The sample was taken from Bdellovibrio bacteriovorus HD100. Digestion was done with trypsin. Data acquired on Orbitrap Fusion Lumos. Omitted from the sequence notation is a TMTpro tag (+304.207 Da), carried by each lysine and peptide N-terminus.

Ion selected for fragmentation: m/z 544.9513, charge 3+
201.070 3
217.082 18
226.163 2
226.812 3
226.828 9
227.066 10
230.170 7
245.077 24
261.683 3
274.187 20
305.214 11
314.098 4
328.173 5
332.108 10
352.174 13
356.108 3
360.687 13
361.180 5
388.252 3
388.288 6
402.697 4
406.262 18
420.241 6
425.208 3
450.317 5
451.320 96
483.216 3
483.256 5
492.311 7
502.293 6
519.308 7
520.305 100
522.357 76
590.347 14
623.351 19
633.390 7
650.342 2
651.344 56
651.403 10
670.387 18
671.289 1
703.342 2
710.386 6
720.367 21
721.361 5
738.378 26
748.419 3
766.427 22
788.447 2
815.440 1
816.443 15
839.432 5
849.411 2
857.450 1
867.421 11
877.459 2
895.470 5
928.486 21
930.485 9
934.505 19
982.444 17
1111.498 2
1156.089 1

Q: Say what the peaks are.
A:
451.32 y1
226.16 y1^2
522.36 y2
261.68 y2^2
651.40 y3
766.43 y4
895.47 y5
328.17 y6^3
406.26 b1
520.31 b2
651.34 b3
738.38 b4
867.42 b5
982.44 b6
1111.50 b7
633.39 y3-H2O
748.42 y4-H2O
877.46 y5-H2O
502.29 b2-H2O
720.37 b4-H2O
849.41 b5-H2O
492.31 a2
623.35 a3
710.39 a4
217.08 internal-SE
227.07 internal-ED-H2O
245.08 internal-ED
314.10 internal-SED-H2O
332.11 internal-SED
305.21 whole tag

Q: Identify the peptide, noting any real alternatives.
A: TNMSEDEAK
Probability correct: 0.99